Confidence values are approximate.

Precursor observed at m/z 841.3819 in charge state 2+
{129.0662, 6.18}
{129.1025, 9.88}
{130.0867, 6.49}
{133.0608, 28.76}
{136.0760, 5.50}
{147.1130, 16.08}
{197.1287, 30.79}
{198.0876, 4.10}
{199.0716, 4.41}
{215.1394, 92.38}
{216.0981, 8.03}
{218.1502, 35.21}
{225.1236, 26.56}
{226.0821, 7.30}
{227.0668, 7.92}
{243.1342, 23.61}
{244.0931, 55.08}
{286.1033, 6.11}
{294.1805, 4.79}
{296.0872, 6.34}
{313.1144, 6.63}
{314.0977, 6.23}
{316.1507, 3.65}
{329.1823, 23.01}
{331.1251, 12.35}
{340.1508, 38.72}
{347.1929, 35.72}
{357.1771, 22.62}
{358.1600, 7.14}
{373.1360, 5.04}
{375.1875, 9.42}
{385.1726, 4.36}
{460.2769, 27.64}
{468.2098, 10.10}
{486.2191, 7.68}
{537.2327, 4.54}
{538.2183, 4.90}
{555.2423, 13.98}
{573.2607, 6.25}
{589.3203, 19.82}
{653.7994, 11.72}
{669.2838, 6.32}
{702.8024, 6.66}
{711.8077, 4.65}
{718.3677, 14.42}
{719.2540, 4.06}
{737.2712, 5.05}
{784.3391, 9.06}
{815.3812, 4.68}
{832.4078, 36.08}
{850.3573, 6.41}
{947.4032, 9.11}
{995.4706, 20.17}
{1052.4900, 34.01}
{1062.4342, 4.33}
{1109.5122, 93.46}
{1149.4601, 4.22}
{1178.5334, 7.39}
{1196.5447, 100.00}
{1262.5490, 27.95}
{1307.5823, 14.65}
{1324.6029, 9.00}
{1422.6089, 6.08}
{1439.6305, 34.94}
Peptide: EIDQSGGYNEEIEAK
Probability correct: 99%
Monoisotopic mass: 1680.7479 Da
Mass error: +0.8 ppm
Precursor neutral mass: 1680.749 Da
Order not fixed by the main ion series: E1-I2
Peak assignments: y11 = 1196.5447, y10 = 1109.5122, a2 = 215.1394, internal-DQ = 244.0931, b3-H2O = 340.1508, y7 = 832.4078, y3 = 347.1929, y2 = 218.1502, y13 = 1439.6305, y9 = 1052.4900, y4 = 460.2769, b2-H2O = 225.1236, b2 = 243.1342, y3-H2O = 329.1823, internal-IDQ = 357.1771, y8 = 995.4706, y5 = 589.3203, y1 = 147.1130, y12-NH3 = 1307.5823, y6 = 718.3677, internal-DQS = 331.1251, y12-H2O^2+ = 653.7994, b4-H2O = 468.2098, y1-H2O = 129.1025, y12 = 1324.6029, internal-QS = 216.0981, b4 = 486.2191, y11-H2O = 1178.5334, b3 = 358.1600, internal-DQS-H2O = 313.1144, y1-NH3 = 130.0867, b8 = 850.3573, b7-H2O = 669.2838, y13-NH3 = 1422.6089, imm. Y = 136.0760, internal-NEE = 373.1360, y7-NH3 = 815.3812, y13-NH3^2+ = 711.8077, internal-QS-H2O = 198.0876

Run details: In terms of species, the sample is from Photorhabdus laumondii. The protein sample was treated with trypsin for digestion. The peptides were measured on Q Exactive.